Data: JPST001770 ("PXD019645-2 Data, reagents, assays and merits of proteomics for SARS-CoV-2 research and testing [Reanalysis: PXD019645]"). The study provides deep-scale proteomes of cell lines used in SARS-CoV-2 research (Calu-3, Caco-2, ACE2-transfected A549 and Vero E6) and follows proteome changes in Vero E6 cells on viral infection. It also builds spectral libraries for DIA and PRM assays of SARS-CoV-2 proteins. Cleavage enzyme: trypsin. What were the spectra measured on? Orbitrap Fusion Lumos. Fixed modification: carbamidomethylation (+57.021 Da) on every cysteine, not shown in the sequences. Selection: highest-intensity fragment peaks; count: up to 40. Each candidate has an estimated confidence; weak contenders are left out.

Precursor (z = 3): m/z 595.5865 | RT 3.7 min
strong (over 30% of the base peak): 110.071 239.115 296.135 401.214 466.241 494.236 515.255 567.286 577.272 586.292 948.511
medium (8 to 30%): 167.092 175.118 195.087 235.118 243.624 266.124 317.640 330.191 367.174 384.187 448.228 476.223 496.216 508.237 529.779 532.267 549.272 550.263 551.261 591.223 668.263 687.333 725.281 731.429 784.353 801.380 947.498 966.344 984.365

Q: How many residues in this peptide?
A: Number of residues: 16.

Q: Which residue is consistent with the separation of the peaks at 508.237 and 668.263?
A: The match is cysteine (C) with carbamidomethylation: gap 160.026, residue mass 160.031.

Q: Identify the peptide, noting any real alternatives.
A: HPLCCGSGDNTANPER, 0.99

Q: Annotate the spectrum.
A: 110.07: imm(H) | 175.12: y1 | 235.12: b2 | 330.19: b3-H2O | 384.19: y3-NH3 | 401.21: y3 | 508.24: b4 | 515.26: y4 | 586.29: y5 | 591.22: b11-H2O++ | 668.26: b5 | 687.33: y6 | 725.28: b6 | 784.35: y7-NH3 | 801.38: y7 | 966.34: b9-H2O | 984.37: b9

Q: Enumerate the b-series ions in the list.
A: b2, b4, b5, b6 and b9.